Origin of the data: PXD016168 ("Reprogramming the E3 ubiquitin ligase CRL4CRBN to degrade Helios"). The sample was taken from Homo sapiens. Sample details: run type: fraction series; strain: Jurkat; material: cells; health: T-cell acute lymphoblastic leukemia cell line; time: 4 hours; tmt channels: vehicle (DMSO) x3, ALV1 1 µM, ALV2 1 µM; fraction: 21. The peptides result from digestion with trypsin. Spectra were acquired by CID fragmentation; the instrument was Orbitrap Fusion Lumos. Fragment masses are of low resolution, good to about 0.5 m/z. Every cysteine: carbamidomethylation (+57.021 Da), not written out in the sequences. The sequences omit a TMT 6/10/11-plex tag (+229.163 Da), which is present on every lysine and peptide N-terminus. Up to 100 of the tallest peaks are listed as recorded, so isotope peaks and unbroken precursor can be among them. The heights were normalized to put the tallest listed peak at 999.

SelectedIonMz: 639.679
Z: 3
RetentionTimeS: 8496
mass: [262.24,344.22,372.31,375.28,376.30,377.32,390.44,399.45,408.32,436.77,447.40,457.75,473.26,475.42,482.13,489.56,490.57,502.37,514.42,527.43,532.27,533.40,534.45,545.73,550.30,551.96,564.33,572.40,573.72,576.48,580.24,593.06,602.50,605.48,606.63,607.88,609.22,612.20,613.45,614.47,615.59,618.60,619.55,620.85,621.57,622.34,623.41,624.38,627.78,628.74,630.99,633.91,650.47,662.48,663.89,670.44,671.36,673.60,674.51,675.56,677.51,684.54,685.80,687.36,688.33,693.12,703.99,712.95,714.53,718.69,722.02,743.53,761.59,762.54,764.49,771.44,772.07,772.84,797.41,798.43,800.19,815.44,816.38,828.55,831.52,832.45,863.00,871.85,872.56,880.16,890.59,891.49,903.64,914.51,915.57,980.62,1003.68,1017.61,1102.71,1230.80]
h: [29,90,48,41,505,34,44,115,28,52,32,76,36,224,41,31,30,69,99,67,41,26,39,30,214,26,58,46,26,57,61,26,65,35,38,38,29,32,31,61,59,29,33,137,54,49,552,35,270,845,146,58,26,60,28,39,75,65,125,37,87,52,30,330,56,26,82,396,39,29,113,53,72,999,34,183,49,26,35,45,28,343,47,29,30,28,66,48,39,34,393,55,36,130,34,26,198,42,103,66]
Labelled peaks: y2 (262.24); y4 (550.30); y5 (687.36); y5^2 (344.22); y6 (815.44); y7 (914.51); y7^2 (457.75); y8^2 (514.42); b3 (527.43); b4 (674.51); b5 (761.59); b6 (890.59); b7 (1003.68); b8 (1102.71); b9 (1230.80); b11^2 (764.49); b12^2 (828.55); y4-H2O (532.27); y6-H2O (797.41); y6-NH3 (798.43); b4 isotope (675.56); y5 isotope (688.33); y6 isotope (816.38); b6 isotope (891.49); y7 isotope (915.57)
Sequence: ALLFSELVQHCQSR
ID confidence: almost certain, 99%
PTMs: only the fixed ones
Calculated monoisotopic mass: 1916.0141 Da
Share of listed intensity explained: 28%
Bonds covered: 10 of 13
From protein: Trafficking protein particle complex subunit 5 (TRAPPC5, Q8IUR0)
Protein positions: 30-43
Measured neutral mass: 1916.015 Da
Termini: one end was not made by the enzyme
Order not fixed by the main ion series: A1-L3, S13-R14